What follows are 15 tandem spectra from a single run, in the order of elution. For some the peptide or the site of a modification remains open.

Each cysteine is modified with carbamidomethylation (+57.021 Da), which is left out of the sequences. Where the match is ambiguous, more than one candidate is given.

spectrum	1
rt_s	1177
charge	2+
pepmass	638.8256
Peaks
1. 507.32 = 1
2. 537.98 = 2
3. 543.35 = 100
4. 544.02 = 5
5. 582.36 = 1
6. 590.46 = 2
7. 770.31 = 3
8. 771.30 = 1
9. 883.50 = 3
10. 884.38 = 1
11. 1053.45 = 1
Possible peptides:
  SDGK[+6.0201]ISEQSDAK[+6.0201] (prob. 0.90)
Error: +1.7 ppm
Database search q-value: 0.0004
Assignments:
507.32 → b5
537.98 → y10(2+)
770.31 → y7
771.30 → y7+i
883.50 → y8
884.38 → y8+i
1053.45 → b10

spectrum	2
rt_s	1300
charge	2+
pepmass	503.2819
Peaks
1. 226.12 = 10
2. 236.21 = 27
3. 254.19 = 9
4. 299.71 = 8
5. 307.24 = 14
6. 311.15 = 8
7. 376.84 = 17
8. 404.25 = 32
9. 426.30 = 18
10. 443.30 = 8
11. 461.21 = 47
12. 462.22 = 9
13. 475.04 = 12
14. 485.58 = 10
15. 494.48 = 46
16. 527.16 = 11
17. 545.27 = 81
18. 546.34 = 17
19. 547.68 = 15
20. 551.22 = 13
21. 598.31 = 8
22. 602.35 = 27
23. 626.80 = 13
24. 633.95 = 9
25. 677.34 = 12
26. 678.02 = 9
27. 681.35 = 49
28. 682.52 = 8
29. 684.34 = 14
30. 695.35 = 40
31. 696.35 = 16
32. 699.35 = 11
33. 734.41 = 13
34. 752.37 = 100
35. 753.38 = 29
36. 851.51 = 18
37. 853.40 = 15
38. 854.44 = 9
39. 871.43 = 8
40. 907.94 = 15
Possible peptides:
  GPVGPHGPPGK[+6.0201] (prob. 0.99)
Error: -0.6 ppm
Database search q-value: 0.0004
Assignments:
226.12 → a3
236.21 → b3-18
254.19 → b3
299.71 → y6(2+)
307.24 → y3
311.15 → b4
376.84 → y8(2+)
404.25 → y4
426.30 → y9(2+)
443.30 → y5-18
461.21 → y5
462.22 → y5+i
475.04 → y10(2+)
494.48 → precursor-18(2+)
545.27 → b6
546.34 → b6+i
598.31 → y6
602.35 → b7
681.35 → b8-18
682.52 → b8-18+i
695.35 → y7
696.35 → y7+i
699.35 → b8
734.41 → y8-18
752.37 → y8
753.38 → y8+i
851.51 → y9
853.40 → b10
854.44 → b10+i

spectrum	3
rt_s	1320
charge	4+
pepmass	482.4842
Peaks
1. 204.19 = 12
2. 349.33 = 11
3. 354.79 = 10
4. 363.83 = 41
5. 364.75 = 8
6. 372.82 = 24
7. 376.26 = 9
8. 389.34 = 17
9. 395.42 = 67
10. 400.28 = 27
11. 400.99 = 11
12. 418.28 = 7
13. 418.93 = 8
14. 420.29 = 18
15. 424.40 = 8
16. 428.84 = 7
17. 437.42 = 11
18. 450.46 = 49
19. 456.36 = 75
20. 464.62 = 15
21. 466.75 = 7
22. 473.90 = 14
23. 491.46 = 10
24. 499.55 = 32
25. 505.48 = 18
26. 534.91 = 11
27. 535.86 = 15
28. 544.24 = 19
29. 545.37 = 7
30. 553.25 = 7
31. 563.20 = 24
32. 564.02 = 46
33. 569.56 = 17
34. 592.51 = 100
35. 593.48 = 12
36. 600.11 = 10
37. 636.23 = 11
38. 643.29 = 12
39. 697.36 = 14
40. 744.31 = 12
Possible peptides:
  GERGEAGSP[+15.9949]GIP[+15.9949]GPKGEDGK (prob. 0.70)
  GERGEAGSP[+15.9949]GIPGP[+15.9949]KGEDGK (prob. 0.05)
  something unlisted (prob. 0.25)
The peaks do not settle the modification site.
Assignments, taking the likeliest candidate:
204.19 → y2
372.82 → b8(2+)
395.42 → y12(3+)
400.28 → b4
424.40 → y13(3+)
505.48 → y5 or b11-18(2+)
535.86 → y11(2+)
592.51 → y12(2+)
636.23 → y13(2+)
744.31 → b8

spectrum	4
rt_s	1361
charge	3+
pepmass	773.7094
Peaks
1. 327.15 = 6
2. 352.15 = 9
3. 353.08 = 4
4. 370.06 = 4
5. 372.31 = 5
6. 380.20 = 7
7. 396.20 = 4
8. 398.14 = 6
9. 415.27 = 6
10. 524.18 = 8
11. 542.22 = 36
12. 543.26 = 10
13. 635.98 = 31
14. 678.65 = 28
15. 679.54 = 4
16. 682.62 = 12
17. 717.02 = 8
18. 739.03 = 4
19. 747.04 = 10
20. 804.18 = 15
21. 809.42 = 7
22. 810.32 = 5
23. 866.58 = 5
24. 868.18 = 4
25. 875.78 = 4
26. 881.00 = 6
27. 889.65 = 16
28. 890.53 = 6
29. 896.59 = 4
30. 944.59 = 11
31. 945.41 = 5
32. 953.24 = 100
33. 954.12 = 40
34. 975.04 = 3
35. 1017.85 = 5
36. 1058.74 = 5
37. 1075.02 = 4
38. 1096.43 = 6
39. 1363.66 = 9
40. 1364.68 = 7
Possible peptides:
  GNDGAP[+15.9949]GKNGERGGP[+15.9949]GGPGLP[+15.9949]GPAGK (prob. 0.35)
  something unlisted (prob. 0.65)
Assignments:
327.15 → b4-17
372.31 → y4
398.14 → b5-17
415.27 → b5
524.18 → y6-18
542.22 → y6
543.26 → y6+i
635.98 → y21(3+)
678.65 → y23(3+)
682.62 → b23(3+)
717.02 → y24(3+)
747.04 → y17(2+) or b17-18(2+)
804.18 → y18(2+) or b18(2+)
866.58 → y10
868.18 → y19(2+)
889.65 → b20(2+)
896.59 → y20(2+)
953.24 → y21(2+)
1058.74 → b24(2+)

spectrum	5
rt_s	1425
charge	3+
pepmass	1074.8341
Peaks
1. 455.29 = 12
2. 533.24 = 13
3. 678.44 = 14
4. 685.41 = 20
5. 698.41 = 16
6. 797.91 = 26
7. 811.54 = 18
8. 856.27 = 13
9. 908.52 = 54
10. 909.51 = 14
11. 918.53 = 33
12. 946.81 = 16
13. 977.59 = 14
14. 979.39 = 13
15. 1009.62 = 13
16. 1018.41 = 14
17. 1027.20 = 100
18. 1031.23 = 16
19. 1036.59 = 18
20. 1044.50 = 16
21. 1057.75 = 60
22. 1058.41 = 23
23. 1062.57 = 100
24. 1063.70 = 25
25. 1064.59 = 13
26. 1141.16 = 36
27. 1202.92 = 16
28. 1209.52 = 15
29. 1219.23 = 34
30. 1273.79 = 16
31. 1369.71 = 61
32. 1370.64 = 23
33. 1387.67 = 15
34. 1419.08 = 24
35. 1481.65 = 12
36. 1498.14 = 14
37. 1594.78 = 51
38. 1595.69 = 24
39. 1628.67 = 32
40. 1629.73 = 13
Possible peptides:
  DGSP[+15.9949]GGKGDRGENGSP[+15.9949]GAPGAP[+15.9949]GHPGPP[+15.9949]GPVGPSGK (prob. 0.40)
  something unlisted (prob. 0.60)
Assignments:
685.41 → y15(2+) or b15-18(2+)
698.41 → y8
797.91 → y18(2+)
811.54 → y9
908.52 → y10
909.51 → y10+i
918.53 → y21(2+)
1036.59 → y35(3+)
1044.50 → y12-18
1062.57 → y12
1063.70 → y12+i
1369.71 → y15
1370.64 → y15+i
1387.67 → b15
1594.78 → y18
1595.69 → y18+i
1628.67 → b18
1629.73 → b18+i

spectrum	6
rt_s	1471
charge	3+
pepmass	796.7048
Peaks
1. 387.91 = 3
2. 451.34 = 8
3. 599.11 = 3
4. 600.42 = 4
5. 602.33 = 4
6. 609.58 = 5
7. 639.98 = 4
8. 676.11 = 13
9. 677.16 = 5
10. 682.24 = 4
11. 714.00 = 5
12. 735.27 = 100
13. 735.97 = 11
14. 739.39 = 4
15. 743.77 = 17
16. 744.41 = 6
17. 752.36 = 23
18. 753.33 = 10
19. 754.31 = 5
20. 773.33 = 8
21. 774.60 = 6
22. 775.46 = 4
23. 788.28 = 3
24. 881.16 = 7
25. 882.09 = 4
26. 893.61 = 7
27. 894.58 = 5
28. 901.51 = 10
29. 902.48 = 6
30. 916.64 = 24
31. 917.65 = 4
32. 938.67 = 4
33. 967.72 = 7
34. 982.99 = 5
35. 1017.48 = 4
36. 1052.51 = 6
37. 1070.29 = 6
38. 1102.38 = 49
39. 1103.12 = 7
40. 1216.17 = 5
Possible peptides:
  GQP[+15.9949]GVM[+15.9949]GFP[+15.9949]GPKGNDGAP[+15.9949]GKNGER (prob. 0.35)
  something unlisted (prob. 0.65)
Assignments:
451.34 → y9(2+)
602.33 → b6
735.27 → y15(2+) or y22(3+)
744.41 → b15(2+)
773.33 → y7
788.28 → b8-18
893.61 → b19(2+)
901.51 → y9
902.48 → y9+i
967.72 → y19(2+)
1102.38 → y22(2+)

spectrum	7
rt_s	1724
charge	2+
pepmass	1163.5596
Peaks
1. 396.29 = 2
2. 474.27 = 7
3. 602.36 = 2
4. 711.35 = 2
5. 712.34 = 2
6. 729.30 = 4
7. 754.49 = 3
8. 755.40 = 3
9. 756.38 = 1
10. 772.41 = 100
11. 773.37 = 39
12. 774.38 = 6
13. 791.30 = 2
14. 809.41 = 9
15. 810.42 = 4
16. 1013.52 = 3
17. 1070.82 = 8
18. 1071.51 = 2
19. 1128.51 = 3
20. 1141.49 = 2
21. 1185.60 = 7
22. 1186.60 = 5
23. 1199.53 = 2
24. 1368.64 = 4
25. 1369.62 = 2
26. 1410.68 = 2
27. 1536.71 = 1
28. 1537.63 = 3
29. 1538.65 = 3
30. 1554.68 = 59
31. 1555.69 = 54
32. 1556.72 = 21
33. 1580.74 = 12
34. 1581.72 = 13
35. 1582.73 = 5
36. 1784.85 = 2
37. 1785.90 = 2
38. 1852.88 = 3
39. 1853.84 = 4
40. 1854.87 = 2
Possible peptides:
  GEAGNIGFP[+15.9949]GPKGPSGDP[+15.9949]GKP[+15.9949]GER (prob. 0.40)
  something unlisted (prob. 0.60)
Assignments:
474.27 → y4
602.36 → y5
729.30 → b8-17
754.49 → y7-18
755.40 → y7-17
756.38 → y7-17+i
772.41 → y7
773.37 → y7+i
1013.52 → b11
1070.82 → y22(2+)
1128.51 → y11
1141.49 → b12
1185.60 → y12
1186.60 → y12+i
1410.68 → y14
1536.71 → b17-18
1537.63 → b17-17
1538.65 → b17-17+i
1554.68 → b17
1555.69 → b17+i
1580.74 → y16
1581.72 → y16+i
1784.85 → y18
1785.90 → y18+i
1852.88 → b20
1853.84 → b20+i

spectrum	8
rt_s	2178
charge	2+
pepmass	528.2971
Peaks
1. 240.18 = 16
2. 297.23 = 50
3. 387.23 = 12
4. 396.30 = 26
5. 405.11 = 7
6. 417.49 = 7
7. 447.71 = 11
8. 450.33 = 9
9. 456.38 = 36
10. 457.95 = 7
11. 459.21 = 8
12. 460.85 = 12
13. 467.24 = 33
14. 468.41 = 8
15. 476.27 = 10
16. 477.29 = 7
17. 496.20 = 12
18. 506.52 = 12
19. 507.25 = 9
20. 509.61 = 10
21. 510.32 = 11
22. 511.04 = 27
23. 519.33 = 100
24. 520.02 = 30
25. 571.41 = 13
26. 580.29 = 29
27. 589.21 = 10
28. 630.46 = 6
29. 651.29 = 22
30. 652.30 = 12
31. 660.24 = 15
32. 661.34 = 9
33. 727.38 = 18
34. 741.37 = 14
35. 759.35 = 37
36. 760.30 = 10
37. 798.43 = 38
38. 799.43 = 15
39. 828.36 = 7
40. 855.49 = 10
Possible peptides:
  GSIM[+15.9949]ALAVGSK[+6.0201] (prob. 0.99)
Error: +0.8 ppm
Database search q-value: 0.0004
Assignments:
240.18 → y2 or b3-18
297.23 → y3
387.23 → b4-18
396.30 → y4
405.11 → b4
456.38 → y9(2+)
457.95 → b5-18
467.24 → y5
468.41 → y5+i
476.27 → b5
519.33 → precursor-18(2+)
580.29 → y6
589.21 → b6
651.29 → y7
652.30 → y7+i
660.24 → b7
741.37 → b8-18
759.35 → b8
760.30 → b8+i
798.43 → y8
799.43 → y8+i

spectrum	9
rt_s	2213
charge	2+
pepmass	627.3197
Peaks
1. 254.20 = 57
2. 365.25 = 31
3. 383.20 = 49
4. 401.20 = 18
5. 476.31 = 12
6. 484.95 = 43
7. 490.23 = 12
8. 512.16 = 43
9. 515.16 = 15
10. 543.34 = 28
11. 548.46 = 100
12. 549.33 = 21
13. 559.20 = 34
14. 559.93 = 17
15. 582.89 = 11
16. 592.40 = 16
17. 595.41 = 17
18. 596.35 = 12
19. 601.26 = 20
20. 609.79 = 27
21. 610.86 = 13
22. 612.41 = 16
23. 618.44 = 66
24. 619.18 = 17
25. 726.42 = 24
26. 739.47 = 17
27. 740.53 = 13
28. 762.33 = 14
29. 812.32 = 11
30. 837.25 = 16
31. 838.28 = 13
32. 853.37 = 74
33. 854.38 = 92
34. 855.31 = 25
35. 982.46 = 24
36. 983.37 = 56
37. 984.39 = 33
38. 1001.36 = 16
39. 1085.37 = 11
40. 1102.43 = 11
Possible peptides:
  ASLENNLEETK[+6.0201] (prob. 0.99)
Error: +0.5 ppm
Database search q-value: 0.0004
Assignments:
254.20 → y2
383.20 → y3
401.20 → b4
512.16 → y4
515.16 → b5
548.46 → y9(2+)
582.89 → y10-18(2+)
601.26 → a6
618.44 → precursor-18(2+)
739.47 → y6
853.37 → y7
854.38 → b8-17
855.31 → b8-17+i
982.46 → y8 or b9-18
983.37 → b9-17
984.39 → b9-17+i

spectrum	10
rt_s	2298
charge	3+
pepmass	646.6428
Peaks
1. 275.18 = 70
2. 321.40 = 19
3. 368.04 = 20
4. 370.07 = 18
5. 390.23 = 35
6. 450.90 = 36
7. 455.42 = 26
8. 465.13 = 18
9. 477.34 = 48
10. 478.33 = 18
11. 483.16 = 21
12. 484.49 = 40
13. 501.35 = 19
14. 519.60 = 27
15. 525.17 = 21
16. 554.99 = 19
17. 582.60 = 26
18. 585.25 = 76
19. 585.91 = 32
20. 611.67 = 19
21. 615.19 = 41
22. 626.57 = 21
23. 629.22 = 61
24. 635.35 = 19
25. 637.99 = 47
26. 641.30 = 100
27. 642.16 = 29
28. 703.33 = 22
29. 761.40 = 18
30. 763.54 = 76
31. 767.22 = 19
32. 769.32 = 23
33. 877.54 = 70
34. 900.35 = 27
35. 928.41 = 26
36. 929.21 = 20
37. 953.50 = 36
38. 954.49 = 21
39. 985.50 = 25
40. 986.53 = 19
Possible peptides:
  SGDRGETGPAGPSGAP[+15.9949]GPAGAR (prob. 0.35)
  something unlisted (prob. 0.65)
Assignments:
321.40 → y7(2+)
477.34 → y11(2+)
585.25 → b13(2+)
641.30 → y7
642.16 → y7+i
703.33 → b7
769.32 → y9
928.41 → b10
929.21 → b10+i
953.50 → y11
954.49 → y11+i
985.50 → b11
986.53 → b11+i

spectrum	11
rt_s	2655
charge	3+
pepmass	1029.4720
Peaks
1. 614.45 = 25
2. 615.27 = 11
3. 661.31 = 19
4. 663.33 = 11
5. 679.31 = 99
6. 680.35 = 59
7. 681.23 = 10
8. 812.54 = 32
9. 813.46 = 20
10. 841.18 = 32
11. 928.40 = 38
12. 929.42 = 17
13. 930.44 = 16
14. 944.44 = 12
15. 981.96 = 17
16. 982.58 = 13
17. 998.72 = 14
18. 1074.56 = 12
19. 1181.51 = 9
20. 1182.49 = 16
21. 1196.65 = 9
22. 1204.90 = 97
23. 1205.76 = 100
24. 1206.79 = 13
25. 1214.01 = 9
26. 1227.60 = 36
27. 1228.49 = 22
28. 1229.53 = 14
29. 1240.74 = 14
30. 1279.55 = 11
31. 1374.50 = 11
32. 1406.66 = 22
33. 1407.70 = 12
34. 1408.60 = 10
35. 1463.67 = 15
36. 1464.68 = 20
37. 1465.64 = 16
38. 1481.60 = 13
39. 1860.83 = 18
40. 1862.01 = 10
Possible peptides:
  GLP[+15.9949]GPP[+15.9949]GAP[+15.9949]GPQGFQGPP[+15.9949]GEP[+15.9949]GEPGGSGPM[+15.9949]GPR (prob. 0.20)
  GLP[+15.9949]GPP[+15.9949]GAP[+15.9949]GPQGFQGPP[+15.9949]GEP[+15.9949]GEPGGSGP[+15.9949]MGPR (prob. 0.15)
  something unlisted (prob. 0.65)
The peaks do not settle the modification site.
Assignments, taking the likeliest candidate:
614.45 → y13(2+)
661.31 → b8-18
679.31 → b8
812.54 → y17(2+)
841.18 → y18(2+)
928.40 → y10
929.42 → y10+i
1074.56 → b12
1204.90 → y25(2+)
1227.60 → y13
1228.49 → y13+i
1406.66 → b15
1407.70 → b15+i
1463.67 → b16

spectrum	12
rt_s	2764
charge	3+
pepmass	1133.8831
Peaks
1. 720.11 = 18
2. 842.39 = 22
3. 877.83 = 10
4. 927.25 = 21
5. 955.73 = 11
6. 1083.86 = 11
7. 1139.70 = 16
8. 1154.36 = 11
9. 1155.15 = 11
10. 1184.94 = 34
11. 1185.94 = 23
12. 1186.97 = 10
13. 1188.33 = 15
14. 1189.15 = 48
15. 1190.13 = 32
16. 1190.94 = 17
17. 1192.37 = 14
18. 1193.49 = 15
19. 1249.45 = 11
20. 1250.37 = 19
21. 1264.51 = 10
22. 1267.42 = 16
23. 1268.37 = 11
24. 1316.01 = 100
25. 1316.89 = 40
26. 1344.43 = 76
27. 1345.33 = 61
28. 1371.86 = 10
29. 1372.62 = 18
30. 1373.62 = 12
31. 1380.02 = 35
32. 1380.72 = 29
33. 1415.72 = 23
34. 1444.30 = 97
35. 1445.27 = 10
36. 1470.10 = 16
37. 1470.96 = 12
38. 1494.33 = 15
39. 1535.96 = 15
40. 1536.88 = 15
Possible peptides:
  GNDGAVGAAGPP[+15.9949]GPTGPTGPP[+15.9949]GFP[+15.9949]GAVGAKGEAGPQGAR (prob. 0.20)
  GNDGAVGAAGPPGPTGP[+15.9949]TGPP[+15.9949]GFP[+15.9949]GAVGAKGEAGPQGAR (prob. 0.05)
  GNDGAVGAAGPPGP[+15.9949]TGPTGPP[+15.9949]GFP[+15.9949]GAVGAKGEAGPQGAR (prob. 0.05)
  something unlisted (prob. 0.70)
The peaks do not settle the modification site.
Assignments, taking the likeliest candidate:
720.11 → y16(2+)
842.39 → y9
927.25 → y20(2+)
955.73 → y21(2+)
1267.42 → y28(2+)
1316.01 → y29(2+)
1344.43 → y30(2+)
1372.62 → b32(2+) or b17-17
1380.02 → y31(2+)

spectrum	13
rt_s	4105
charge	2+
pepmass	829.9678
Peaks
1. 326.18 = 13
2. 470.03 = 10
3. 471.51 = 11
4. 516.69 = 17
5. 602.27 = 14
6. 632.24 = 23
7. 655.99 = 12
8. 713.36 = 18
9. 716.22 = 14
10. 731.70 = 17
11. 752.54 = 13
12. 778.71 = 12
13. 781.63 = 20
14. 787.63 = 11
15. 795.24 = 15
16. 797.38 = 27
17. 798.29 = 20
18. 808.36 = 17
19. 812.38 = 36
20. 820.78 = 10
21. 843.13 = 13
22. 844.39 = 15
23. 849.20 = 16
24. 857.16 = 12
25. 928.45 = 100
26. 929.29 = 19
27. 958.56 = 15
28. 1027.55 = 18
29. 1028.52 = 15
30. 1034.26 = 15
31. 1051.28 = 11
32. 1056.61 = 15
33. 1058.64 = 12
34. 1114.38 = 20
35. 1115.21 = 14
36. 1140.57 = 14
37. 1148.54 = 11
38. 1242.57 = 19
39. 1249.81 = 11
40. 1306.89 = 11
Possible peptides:
  GIFVQSVMPYLVATK[+6.0201] (prob. 0.85)
  something unlisted (prob. 0.15)
Error: +0.1 ppm
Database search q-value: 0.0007
Assignments:
632.24 → b6
713.36 → b7-18
797.38 → y7
820.78 → precursor-18(2+)
844.39 → b8-18
928.45 → y8
929.29 → y8+i
1027.55 → y9
1028.52 → y9+i
1242.57 → y11

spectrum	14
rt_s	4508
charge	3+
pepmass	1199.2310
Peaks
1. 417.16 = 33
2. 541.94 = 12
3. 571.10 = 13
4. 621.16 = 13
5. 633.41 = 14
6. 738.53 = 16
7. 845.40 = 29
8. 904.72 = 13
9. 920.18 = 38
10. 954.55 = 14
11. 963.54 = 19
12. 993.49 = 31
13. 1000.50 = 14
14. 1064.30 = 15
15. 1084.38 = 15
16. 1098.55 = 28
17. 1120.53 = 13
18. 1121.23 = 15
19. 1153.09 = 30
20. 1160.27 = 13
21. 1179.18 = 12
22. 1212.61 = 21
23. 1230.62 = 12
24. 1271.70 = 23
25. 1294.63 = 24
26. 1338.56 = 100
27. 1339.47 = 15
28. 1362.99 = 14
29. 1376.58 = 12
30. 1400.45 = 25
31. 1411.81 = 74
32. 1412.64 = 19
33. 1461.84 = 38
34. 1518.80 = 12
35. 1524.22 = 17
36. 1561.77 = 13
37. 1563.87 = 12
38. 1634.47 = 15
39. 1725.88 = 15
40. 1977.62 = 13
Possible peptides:
  AGAEGSSNVFSMFDQTQIQ[+0.9840]EFKEAFTVIDQNR (prob. 0.20)
  AGAEGSSNVFSMFDQTQIQEFKEAFTVIDQ[+0.9840]NR (prob. 0.15)
  AGAEGSSNVFSMFDQTQIQEFKEAFTVIDQN[+0.9840]R (prob. 0.15)
  AGAEGSSNVFSMFDQTQ[+0.9840]IQEFKEAFTVIDQNR (prob. 0.05)
  something unlisted (prob. 0.45)
The peaks do not settle the modification site.
Assignments, taking the likeliest candidate:
417.16 → y3
845.40 → y7
920.18 → b10 or y15(2+)
1000.50 → b19(2+)
1098.55 → y18(2+)
1120.53 → b12-18
1338.56 → y22(2+)
1376.58 → b25(2+)
1400.45 → b14
1411.81 → y23(2+)
1461.84 → y24(2+)
1518.80 → y25(2+)
1634.47 → y28(2+)
1725.88 → y14

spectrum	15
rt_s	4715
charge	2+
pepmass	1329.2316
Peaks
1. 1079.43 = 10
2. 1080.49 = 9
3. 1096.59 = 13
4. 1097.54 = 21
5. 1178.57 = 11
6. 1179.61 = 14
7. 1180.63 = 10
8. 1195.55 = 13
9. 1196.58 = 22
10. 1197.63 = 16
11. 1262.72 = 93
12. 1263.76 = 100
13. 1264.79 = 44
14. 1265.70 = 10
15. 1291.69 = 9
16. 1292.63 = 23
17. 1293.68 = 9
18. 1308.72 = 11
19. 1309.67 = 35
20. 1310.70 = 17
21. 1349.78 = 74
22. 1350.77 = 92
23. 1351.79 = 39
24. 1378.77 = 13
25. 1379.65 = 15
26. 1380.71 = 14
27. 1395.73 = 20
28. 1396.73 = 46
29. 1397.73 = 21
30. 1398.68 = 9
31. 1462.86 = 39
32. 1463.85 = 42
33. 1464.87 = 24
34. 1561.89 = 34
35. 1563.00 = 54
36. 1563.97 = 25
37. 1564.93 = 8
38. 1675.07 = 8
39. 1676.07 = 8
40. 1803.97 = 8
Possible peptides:
  NANPSELEQIVLSPAFILAAESLPK[+6.0201] (prob. 0.90)
Error: +2.5 ppm
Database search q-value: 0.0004
Assignments:
1079.43 → b10-17
1096.59 → b10
1178.57 → b11-17
1179.61 → y22(2+)
1195.55 → b11
1262.72 → y12
1291.69 → b12-17
1308.72 → b12
1349.78 → y13
1378.77 → b13-17
1395.73 → b13
1462.86 → y14
1463.85 → y14+i
1561.89 → y15
1675.07 → y16
1676.07 → y16+i

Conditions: The sample originates from Mus musculus. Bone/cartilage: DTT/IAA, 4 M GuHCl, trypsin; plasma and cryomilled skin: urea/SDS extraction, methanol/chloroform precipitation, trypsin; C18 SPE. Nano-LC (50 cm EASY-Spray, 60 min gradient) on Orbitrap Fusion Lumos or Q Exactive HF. Digestion was done with trypsin. Fragmented by CID. Fragment masses are of low resolution, good to about 0.5 m/z.